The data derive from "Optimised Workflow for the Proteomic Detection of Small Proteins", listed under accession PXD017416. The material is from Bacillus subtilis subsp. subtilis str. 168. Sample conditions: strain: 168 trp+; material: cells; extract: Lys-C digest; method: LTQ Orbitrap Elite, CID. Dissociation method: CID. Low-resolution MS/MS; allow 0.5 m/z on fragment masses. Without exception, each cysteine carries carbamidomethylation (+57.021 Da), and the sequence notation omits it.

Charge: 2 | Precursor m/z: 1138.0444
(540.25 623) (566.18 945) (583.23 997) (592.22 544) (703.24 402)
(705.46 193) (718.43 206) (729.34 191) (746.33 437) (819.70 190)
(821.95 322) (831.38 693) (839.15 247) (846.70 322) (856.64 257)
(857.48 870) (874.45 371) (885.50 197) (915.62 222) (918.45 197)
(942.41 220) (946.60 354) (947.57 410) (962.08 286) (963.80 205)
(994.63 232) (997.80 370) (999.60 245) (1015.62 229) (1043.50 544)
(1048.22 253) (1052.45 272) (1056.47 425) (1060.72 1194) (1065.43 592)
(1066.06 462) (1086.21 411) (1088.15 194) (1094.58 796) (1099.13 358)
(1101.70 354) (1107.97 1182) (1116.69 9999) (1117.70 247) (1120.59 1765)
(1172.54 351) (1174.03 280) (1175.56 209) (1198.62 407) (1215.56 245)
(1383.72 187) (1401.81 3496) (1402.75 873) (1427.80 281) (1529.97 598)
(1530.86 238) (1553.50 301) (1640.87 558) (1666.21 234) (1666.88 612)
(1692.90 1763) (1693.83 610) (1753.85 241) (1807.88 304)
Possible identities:
1) (+43.01)-THADDYKPEDLQNISSSIAK	90%
Molecular formula: C96H151N27O37 | Mass error: -1.0 ppm | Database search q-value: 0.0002 | Protein: Protein hit (hit, O07513) | Organism: Bacillus subtilis | Residues the ladder does not order: H2-A3, P8-D10, Q12-N13, I14-K20
What each peak is:
705.46	y7
947.57	y9
1060.72	y10
1401.81	y13
1529.97	y14
1692.90	y15
1807.88	y16
962.08	y17 2+
1066.06	y19 2+
583.23	b5
746.33	b6
874.45	b7
1215.56	b10
1383.72	y13-H2O
566.18	b5-NH3
857.48	b7-NH3
1198.62	b10-NH3
1666.88	b14-NH3
1753.85	b15-NH3
718.43	a6
1402.75	y13 iso1
1530.86	y14 iso1
1693.83	y15 iso1